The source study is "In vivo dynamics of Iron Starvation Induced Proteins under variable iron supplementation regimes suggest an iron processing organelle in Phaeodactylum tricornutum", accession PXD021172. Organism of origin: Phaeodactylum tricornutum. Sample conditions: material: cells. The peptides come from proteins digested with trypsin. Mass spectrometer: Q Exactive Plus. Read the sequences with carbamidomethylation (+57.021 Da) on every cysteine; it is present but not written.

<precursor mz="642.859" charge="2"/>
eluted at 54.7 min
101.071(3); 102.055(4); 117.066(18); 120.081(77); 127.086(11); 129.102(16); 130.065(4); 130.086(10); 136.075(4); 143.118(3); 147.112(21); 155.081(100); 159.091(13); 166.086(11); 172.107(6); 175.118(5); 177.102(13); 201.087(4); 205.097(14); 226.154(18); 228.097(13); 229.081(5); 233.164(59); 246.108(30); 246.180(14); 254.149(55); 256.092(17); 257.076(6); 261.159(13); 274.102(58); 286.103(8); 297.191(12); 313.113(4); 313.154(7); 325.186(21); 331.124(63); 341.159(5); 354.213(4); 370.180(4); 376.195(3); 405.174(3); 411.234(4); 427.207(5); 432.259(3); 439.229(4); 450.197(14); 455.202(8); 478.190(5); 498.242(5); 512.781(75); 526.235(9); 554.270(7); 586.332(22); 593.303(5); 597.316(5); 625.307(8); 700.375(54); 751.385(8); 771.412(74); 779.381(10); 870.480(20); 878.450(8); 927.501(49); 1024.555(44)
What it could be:
1. LFPGVAGGPGWVK, 99%
Calculated mass: 1283.7026 Da
Bond coverage: 9 of 12
Protein: 2-dehydro-3-deoxy-phosphogluconate aldolase (PTTT1_LOCUS46419, A0A8J9XBQ2)
Species: Phaeodactylum tricornutum
Observed mass: 1283.703 Da
Ions assigned:
imm F 120.081
int PG-CO 127.086
y1-H2O 129.102
y1-NH3 130.086
y1 147.112
int PG 155.081
imm W 159.091
a2 233.164
y2 246.180
int PGV 254.149
b2 261.159
int PGVA 325.186
int PGW 341.159
y3 432.259
int PGVAGG 439.229
y11 2+ 512.781
y5 586.332
y7 700.375
y8 771.412
y9 870.480
y10 927.501
y11 1024.555